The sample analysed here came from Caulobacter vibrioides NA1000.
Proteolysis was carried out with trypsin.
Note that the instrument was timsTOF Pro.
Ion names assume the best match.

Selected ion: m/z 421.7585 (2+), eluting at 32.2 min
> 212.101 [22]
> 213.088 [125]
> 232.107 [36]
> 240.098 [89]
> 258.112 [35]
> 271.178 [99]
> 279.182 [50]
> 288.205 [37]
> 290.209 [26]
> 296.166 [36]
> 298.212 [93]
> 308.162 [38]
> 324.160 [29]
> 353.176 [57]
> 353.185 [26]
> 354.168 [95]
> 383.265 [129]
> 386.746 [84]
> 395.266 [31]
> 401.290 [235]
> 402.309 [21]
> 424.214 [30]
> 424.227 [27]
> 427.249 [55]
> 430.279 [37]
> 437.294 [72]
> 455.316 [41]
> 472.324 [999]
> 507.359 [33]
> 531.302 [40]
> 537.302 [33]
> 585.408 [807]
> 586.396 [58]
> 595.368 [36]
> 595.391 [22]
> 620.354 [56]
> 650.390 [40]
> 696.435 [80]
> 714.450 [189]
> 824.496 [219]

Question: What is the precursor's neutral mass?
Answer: The m/z less the proton mass (1.00728), all multiplied by 2, is 841.502 Da.

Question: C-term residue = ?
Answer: Arginine, i.e. R.

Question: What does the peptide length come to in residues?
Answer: The peptide has 7 residues.

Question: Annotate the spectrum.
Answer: 472.324 is y4; 585.408 is y5; 401.290 is y3; 714.450 is y6; 271.178 is y2-NH3; 354.168 is b3-NH3; 298.212 is int. IAL; 240.098 is b2-H2O; 696.435 is y6-H2O; 650.390 is b6-H2O; 288.205 is y2; 258.112 is b2; 537.302 is b5-H2O; 424.214 is b4-H2O; 353.185 is b3-H2O

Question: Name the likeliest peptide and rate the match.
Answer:
1. QEIALLR - 99%